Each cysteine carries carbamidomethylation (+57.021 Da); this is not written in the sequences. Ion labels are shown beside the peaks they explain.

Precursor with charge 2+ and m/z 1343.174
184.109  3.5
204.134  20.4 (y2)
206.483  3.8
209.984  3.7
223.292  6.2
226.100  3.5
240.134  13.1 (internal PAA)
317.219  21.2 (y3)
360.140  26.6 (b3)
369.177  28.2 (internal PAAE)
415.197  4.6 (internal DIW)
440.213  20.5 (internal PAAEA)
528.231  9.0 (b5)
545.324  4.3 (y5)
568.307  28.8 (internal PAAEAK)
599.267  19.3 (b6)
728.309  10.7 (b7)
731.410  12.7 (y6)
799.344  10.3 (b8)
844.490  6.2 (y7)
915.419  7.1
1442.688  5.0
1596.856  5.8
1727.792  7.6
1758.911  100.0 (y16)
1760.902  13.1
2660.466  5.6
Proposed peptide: [Acetyl]-SETPAAEAKPGTTCAVIDIWEVLGK
Probability: 90%
Other candidates: none
Elemental formula: C118H189N29O40S
Bonds covered: 11 of 24
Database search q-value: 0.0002
Protein: Putative transcriptional regulator, HxlR family (NVIE_022220, A0A060HTR3)
Residues: 2-26
Organism: Nitrososphaera viennensis
Order taken from the database: S1-T3, P4-A5, P10-D18, E21-V22, G24-K25

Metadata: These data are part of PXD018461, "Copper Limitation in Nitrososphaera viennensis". Derived from Nitrososphaera viennensis EN76. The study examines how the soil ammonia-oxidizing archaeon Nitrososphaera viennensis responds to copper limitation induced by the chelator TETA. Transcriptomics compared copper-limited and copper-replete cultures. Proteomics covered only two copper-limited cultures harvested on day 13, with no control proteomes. The enzyme used for digestion was trypsin. Mass spectrometer used: Q Exactive Plus. These are deconvoluted peaks, so an ion of higher charge, the precursor included, can appear at its 1+ m/z.